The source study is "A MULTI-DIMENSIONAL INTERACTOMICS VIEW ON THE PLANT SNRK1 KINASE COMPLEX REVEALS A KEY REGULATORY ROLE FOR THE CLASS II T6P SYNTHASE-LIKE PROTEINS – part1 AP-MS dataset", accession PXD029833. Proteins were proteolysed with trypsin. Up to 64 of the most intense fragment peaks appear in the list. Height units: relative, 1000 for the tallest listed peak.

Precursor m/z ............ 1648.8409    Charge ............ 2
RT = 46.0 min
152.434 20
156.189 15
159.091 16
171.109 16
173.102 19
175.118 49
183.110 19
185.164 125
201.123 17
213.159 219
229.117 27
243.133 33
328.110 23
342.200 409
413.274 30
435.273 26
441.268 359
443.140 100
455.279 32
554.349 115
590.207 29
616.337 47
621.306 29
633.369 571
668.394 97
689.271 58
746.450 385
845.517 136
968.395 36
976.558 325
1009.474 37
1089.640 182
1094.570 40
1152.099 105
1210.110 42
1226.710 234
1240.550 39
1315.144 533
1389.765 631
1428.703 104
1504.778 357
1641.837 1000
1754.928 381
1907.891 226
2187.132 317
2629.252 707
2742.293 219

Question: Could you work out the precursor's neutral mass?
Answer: 3295.667 Da, where the mass equals 2 times (m/z − 1.00728).

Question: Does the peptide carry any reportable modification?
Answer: No, nothing to report.

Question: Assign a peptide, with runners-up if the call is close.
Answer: VIEVINPDDDFVWIHDYHLMVLPTFLR (secure, 99%)

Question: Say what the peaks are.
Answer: [(175.118, "y1"), (435.273, "y3"), (633.369, "y5"), (746.450, "y6"), (845.517, "y7"), (976.558, "y8"), (1089.640, "y9"), (1226.710, "y10"), (1389.765, "y11"), (1504.778, "y12"), (1641.837, "y13"), (1754.928, "y14"), (2187.132, "y17"), (2629.252, "y21"), (1315.144, "y21^2+"), (1428.703, "y23^2+"), (213.159, "b2"), (342.200, "b3"), (441.268, "b4"), (554.349, "b5"), (668.394, "b6"), (1907.891, "b16"), (616.337, "y5-NH3"), (1240.550, "b11-NH3"), (185.164, "a2"), (413.274, "a4"), (201.123, "internal-EV-CO"), (229.117, "internal-EV"), (243.133, "internal-IE"), (328.110, "internal-PDD"), (443.140, "internal-PDDD"), (590.207, "internal-PDDDF"), (689.271, "internal-PDDDFV"), (159.091, "imm W")]

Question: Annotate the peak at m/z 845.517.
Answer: Assignment for m/z 845.517: y7, i.e. the last 7 residues (VLPTFLR), charge 1+.

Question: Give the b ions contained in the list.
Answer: b2, b3, b4, b5, b6 and b16.

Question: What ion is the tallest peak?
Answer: The signal at m/z 1641.837 corresponds to y13, namely the last 13 residues (HDYHLMVLPTFLR), charge 1+.

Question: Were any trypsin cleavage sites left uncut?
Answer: It has none.